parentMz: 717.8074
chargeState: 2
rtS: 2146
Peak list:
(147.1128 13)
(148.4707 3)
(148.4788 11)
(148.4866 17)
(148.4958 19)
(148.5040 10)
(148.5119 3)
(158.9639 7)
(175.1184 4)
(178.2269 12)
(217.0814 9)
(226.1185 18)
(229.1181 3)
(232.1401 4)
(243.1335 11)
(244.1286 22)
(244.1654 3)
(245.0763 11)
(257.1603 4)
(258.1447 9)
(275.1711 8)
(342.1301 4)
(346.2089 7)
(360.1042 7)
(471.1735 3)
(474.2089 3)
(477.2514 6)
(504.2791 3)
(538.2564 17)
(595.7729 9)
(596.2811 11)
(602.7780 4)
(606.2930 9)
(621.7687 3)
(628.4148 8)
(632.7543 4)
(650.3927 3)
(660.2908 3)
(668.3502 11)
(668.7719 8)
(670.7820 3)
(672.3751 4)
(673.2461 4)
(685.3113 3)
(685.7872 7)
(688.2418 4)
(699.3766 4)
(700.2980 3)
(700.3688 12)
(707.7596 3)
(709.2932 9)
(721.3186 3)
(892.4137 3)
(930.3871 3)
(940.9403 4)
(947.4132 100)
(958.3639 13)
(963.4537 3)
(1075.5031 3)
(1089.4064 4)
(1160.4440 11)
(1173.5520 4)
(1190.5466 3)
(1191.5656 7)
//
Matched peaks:
147.11  y1
275.17  y2
346.21  y3
477.25  y4
606.29  y5
721.32  y6
947.41  y8
474.21  y8^2
1075.50  y9
538.26  y9^2
1190.55  y10
595.77  y10^2
660.29  y11^2
245.08  b2
360.10  b3
958.36  b8
1089.41  b9
1160.44  b10
257.16  y2-H2O
258.14  y2-NH3
930.39  y8-NH3
471.17  b4-NH3
217.08  a2
709.29  precursor-NH3^2
244.13  DK internal
342.13  PED internal
673.25  PEDEMA internal
Leading candidate: DEDKPEDEMAQK, very strong
PTMs: none | Theoretical neutral mass: 1433.5980 Da | Error: +1.5 ppm | Share of listed intensity explained: 55% | Bond coverage: 10 of 11 | Species: Mus musculus | Precursor neutral mass: 1433.600 Da

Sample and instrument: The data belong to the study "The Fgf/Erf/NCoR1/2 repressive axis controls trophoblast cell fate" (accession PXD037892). The sample analysed here came from Mus musculus. Recorded for this sample: strain: TSGFP trophoblast stem cell line; material: trophoblast stem cells; genotype: Tbl1x-3xFlag overexpression; treatment: PD0325901; dose: 3 µM; extract: anti-FLAG co-immunoprecipitation of nuclear extract, on-bead digest; method: Orbitrap Fusion Lumos. Digestion enzyme: trypsin. Fragmentation was carried out by HCD.